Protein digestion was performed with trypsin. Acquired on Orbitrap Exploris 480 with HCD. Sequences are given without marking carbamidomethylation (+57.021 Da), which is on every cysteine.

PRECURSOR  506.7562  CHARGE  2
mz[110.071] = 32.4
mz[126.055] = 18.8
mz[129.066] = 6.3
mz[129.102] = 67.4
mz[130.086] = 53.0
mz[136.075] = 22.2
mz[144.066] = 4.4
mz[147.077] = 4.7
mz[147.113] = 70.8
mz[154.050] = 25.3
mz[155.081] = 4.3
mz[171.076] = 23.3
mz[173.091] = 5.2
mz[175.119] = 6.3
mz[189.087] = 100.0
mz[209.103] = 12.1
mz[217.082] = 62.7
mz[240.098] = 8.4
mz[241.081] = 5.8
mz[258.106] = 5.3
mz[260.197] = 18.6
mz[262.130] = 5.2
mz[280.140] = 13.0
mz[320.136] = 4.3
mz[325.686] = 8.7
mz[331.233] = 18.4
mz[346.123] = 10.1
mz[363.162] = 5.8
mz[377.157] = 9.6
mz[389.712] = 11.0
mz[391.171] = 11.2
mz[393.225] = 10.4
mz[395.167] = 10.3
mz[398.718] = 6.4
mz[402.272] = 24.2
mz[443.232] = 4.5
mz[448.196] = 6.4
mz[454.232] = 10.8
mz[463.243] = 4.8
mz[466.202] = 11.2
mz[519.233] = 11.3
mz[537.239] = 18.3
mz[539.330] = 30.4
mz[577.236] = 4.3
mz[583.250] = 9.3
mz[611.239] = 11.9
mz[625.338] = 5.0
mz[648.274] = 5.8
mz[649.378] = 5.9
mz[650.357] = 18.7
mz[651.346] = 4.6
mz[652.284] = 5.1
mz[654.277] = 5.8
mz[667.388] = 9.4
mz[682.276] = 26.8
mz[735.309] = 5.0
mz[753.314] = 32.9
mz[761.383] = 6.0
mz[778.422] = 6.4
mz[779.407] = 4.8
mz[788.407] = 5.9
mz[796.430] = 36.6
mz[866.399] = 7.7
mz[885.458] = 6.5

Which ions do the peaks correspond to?
y1 +K: 147.113
y2 +L: 260.197
y3 +A: 331.233
y4 +A: 402.272
y5 +H: 539.330
y6 +Q: 667.388
y7 +E: 796.430
y7++: 398.718
y8++ +E: 463.243
b2 +SE: 217.082
b3 +E: 346.123
b5 +QH: 611.239
b6 +A: 682.276
b7 +A: 753.314
b7++: 377.157
b8 +L: 866.399
y1-H2O: 129.102
y1-NH3: 130.086
y6-NH3: 650.357
y6-NH3++: 325.686
y7-H2O: 778.422
y7-NH3: 779.407
y7-H2O++: 389.712
y8-H2O++: 454.232
b7-H2O: 735.309
a2: 189.087
a5: 583.250
int(HA): 209.103
int(EQ-H2O): 240.098
int(EQ): 258.106
int(HAA): 280.140
int(HAAL): 393.225
int(EQH): 395.167
int(EQHA): 466.202
imm H: 110.071

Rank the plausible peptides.
SEEQHAALK
Conf.: almost certain
Other contenders: none

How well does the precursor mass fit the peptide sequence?
The m/z should be 506.7565 in theory, so the error is -0.7 ppm.

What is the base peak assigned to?
The peak at m/z 189.087 is assigned to a2, which represents the first 2 residues (SE), charge 1+, minus CO.